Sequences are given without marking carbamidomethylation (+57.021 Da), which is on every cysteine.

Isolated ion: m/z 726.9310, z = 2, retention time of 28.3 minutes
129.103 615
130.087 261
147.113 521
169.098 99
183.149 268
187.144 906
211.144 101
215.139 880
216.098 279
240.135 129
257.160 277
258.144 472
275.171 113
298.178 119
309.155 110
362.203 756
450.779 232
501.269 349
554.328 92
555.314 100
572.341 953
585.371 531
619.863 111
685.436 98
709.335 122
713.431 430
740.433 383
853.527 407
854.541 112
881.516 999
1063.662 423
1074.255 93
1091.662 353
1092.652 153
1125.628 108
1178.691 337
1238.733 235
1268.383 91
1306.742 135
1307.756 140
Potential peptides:
* TLLTRQPAPLSQK (0.99)
PTMs: none; Theoretical neutral mass: 1451.8460 Da; Error: +1.0 ppm; Backbone bonds with an ion: 8 of 12; Protein match: Plexin-A4 (PLXNA4, Q9HCM2); Taxon: Homo sapiens
Fragment annotation: 129.10 = y1-H2O | 130.09 = y1-NH3 | 147.11 = y1 | 169.10 = int(PA) | 183.15 = int(PL-CO) | 187.14 = a2 | 211.14 = int(PL) | 215.14 = b2 | 216.10 = int(SQ) | 257.16 = y2-H2O | 258.14 = y2-NH3 | 275.17 = y2 | 298.18 = int(PLS) | 362.20 = y3 | 554.33 = y5-H2O | 555.31 = y5-NH3 | 572.34 = y5 | 585.37 = b5 | 619.86 = y11++ | 685.44 = a6 | 713.43 = b6 | 740.43 = y7 | 853.53 = a8 | 881.52 = b8 | 1063.66 = a10 | 1091.66 = b10 | 1125.63 = y10 | 1178.69 = b11 | 1238.73 = y11 | 1306.74 = b12 | 1307.76 = b12 isotope

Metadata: Origin (species): Homo sapiens. Which fragmentation method? HCD.